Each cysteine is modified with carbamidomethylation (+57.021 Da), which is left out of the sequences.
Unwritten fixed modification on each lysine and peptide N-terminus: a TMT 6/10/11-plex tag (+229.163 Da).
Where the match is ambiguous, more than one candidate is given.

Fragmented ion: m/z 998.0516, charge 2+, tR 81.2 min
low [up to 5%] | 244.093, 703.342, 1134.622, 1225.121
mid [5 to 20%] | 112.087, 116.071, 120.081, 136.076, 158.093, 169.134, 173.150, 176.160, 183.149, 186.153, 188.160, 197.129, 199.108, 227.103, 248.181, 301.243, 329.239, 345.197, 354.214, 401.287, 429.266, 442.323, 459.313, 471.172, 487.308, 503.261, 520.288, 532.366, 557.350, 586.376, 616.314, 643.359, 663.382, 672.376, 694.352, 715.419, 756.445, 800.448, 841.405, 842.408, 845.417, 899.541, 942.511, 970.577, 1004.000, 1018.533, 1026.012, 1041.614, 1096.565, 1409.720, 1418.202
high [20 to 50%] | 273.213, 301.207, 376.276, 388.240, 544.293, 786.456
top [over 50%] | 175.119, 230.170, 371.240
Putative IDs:
* ASVVEAIAALPEEDPVR, very high, 99%
Theoretical neutral mass: 1994.0887 Da
Explained intensity: 58%
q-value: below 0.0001
Measured neutral mass: 1994.089 Da
Peaks accounted for: 175.119 y1, 371.240 y3, 841.405 y7, 1096.565 y10, 1409.720 y13, 301.207 b1, 388.240 b2, 487.308 b3, 586.376 b4, 715.419 b5, 786.456 b6, 899.541 b7, 970.577 b8, 1041.614 b9, 158.093 y1-NH3, 354.214 y3-NH3, 273.213 a1, 459.313 a3, 169.134 internal PV-CO, 197.129 internal PV, 199.108 internal PE-CO, 227.103 internal PE, 471.172 internal PEED, 112.087 imm. R-NH3, 230.170 intact tag, 842.408 y7 13C

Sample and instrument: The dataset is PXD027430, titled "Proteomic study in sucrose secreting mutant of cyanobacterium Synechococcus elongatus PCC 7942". The sample under study is from Synechococcus elongatus PCC 7942 = FACHB-805. Sample conditions: strain: PCC 7942. Digestion enzyme: trypsin. Spectra from Q Exactive HF.